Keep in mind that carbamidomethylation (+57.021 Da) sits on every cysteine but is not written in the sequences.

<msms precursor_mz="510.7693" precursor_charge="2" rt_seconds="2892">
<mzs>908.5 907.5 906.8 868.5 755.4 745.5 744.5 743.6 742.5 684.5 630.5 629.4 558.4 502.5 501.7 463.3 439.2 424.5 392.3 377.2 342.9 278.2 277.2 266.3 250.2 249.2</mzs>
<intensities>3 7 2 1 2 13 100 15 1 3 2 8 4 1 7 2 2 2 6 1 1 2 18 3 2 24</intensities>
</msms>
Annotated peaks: 249.2 a2, 266.3 y2, 277.2 b2, 392.3 b3, 463.3 b4, 558.4 y4, 629.4 y5, 630.5 y5 13C, 744.5 y6, 745.5 y6 13C, 755.4 b6, 868.5 b7, 907.5 y7, 908.5 y7 13C
Candidate: LYDAYELK[Label:13C(6)]
Match confidence: 99%
Formula: C42[13C]6H71N9O15 | Calculated mass: 1019.5271 Da | Share of listed intensity explained: 83% | Bond coverage: 6 of 7 | Species: Mus musculus | Precursor neutral mass: 1019.524 Da | Residues the ladder does not order: Y5-E6

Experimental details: The sample is from Mus musculus. Enzyme: trypsin. Mass spectrometer used: LTQ Orbitrap. MS2 resolution: low (0.5 m/z tolerance).